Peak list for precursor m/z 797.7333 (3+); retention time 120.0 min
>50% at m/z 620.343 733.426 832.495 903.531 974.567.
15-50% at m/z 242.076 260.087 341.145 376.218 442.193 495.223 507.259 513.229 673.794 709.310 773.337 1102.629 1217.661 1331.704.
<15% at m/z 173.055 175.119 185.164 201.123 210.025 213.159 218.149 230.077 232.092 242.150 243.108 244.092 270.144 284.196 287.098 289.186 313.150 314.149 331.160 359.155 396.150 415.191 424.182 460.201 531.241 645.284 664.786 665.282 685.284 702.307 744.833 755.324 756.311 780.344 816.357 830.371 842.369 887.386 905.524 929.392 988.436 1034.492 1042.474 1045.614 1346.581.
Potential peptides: {"DGSVTAGNASSLNDGAAAVLLMSAAK": "very high"}
Chemical formula: C98H167N29O38S
Calculated monoisotopic mass: 2390.1748 Da
Bond coverage: 20 of 25
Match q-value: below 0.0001
From protein: Acetyl-CoA acetyltransferase (atoB, Q9I2A8)
Location: 239-264
Neutral mass: 2390.178 Da
Order not fixed by the main ion series: D1-G2, G7-N8, S10-L12, A25-K26
Assigned peaks:
  218.149 y2
  289.186 y3
  376.218 y4
  507.259 y5
  620.343 y6
  733.426 y7
  832.495 y8
  903.531 y9
  974.567 y10
  1045.614 y11
  1102.629 y12
  1217.661 y13
  1331.704 y14
  173.055 b2
  260.087 b3
  359.155 b4
  460.201 b5
  531.241 b6
  702.307 b8
  773.337 b9
  1346.581 b15
  201.123 y2-NH3
  242.076 b3-H2O
  341.145 b4-H2O
  442.193 b5-H2O
  513.229 b6-H2O
  685.284 b8-NH3
  755.324 b9-H2O
  756.311 b9-NH3
  842.369 b10-H2O
  929.392 b11-H2O
  1042.474 b12-H2O
  232.092 a3
  331.160 a4
  185.164 internal VL-CO
  213.159 internal VL
  230.077 internal ND
  242.150 internal AAV
  243.108 internal AGN
  244.092 internal DGA
  284.196 internal AVL
  287.098 internal NDG

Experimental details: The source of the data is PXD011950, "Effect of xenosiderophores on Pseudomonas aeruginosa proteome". Organism of origin: Pseudomonas aeruginosa PAO1. Sample details: strain: PAO1; material: cell lysate; medium: iron-starvation medium. Protein cleavage by trypsin. The data come from Q Exactive.